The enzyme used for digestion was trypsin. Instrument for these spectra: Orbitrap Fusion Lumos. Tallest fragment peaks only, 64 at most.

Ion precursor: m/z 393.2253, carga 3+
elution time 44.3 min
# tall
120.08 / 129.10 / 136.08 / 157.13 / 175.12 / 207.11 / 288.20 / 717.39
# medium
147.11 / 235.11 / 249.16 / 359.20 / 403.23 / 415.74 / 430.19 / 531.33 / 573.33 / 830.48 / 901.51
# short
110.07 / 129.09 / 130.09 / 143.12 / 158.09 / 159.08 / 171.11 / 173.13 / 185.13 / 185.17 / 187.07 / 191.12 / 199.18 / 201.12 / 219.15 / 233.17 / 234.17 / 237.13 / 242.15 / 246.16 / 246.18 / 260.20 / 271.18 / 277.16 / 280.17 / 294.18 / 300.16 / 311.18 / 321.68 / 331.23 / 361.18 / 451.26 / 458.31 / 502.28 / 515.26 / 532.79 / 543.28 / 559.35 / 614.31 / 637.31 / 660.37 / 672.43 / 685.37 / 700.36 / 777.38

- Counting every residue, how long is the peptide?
  Residue count: 10.

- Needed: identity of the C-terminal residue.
  That is arginine (R).

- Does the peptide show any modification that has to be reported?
  No, none.

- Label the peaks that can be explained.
  175.12: y1 +R, 288.20: y2 +L, 403.23: y3 +D, 531.33: y4 +K, 660.37: y5 +E, 717.39: y6 +G, 359.20: y6++, 830.48: y7 +I, 415.74: y7++, 901.51: y8 +A, 451.26: y8++, 532.79: y9++ +Y, 277.16: b2 +IY, 502.28: b9++, 158.09: y1-NH3, 271.18: y2-NH3, 321.68: y5-H2O++, 700.36: y6-NH3, 249.16: a2, 143.12: internal IG-CO, 157.13: internal AI-CO, 159.08: internal GE-CO, 171.11: internal IG, 185.13: internal AI, 187.07: internal GE, 207.11: internal YA-CO, 235.11: internal YA, 242.15: internal AIG, 300.16: internal IGE, 430.19: internal GEKD, 136.08: imm(Y)

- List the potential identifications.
  - IYAIGEKDLR [0.99]